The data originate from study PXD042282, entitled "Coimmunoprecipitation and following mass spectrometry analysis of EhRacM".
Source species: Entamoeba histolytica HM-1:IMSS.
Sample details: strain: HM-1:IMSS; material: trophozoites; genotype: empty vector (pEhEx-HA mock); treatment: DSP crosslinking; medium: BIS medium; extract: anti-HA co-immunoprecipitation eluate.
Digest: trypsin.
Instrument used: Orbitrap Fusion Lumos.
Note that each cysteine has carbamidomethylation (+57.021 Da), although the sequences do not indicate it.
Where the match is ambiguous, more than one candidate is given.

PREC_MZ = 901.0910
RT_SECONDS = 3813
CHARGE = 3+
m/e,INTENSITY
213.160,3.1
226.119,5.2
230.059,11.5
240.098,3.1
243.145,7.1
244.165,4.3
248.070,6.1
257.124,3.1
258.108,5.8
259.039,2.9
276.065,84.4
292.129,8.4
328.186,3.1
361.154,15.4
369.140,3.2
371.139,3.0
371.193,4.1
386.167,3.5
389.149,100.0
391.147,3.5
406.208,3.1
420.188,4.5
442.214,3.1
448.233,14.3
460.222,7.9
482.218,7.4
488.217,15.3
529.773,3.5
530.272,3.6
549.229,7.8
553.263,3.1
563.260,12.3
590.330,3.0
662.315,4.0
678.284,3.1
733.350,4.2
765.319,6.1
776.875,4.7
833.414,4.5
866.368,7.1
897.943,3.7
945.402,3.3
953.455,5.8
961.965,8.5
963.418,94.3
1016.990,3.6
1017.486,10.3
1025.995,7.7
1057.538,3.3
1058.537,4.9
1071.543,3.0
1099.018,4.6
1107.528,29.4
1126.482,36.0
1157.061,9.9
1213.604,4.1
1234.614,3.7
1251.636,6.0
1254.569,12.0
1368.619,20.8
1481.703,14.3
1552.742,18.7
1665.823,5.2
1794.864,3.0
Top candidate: CDLVYQQEIALNKYPTSDDICR, probability 0.99
Modifications: only the fixed ones
Molecular formula: C115H181N31O40S2
Precursor mass error: -0.4 ppm
Matched intensity: 89%
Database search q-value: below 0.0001
From protein: Uncharacterized protein (EHI_050520, C4LTS5)
Residues: 141-162
Taxon: Entamoeba histolytica
Observed mass: 2700.251 Da
Order taken from the database: C1-D2, I20-R22
Fragment annotation: 448.233 = y3 | 563.260 = y4 | 678.284 = y5 | 765.319 = y6 | 866.368 = y7 | 963.418 = y8 | 482.218 = y8++ | 1126.482 = y9 | 1254.569 = y10 | 1368.619 = y11 | 1481.703 = y12 | 1552.742 = y13 | 776.875 = y13++ | 1665.823 = y14 | 833.414 = y14++ | 1794.864 = y15 | 897.943 = y15++ | 961.965 = y16++ | 1025.995 = y17++ | 1107.528 = y18++ | 1157.061 = y19++ | 1213.604 = y20++ | 276.065 = b2 | 389.149 = b3 | 488.217 = b4 | 945.402 = y8-H2O | 953.455 = y16-NH3++ | 1016.990 = y17-H2O++ | 1017.486 = y17-NH3++ | 1099.018 = y18-NH3++ | 371.139 = b3-H2O | 248.070 = a2 | 361.154 = a3 | 460.222 = a4 | 213.160 = internal LV | 240.098 = internal QE-H2O | 243.145 = internal NK | 257.124 = internal QQ | 258.108 = internal QE | 292.129 = internal YQ | 328.186 = internal DLV | 371.193 = internal QEI | 386.167 = internal QQE | 406.208 = internal NKY | 420.188 = internal YQQ | 549.229 = internal YQQE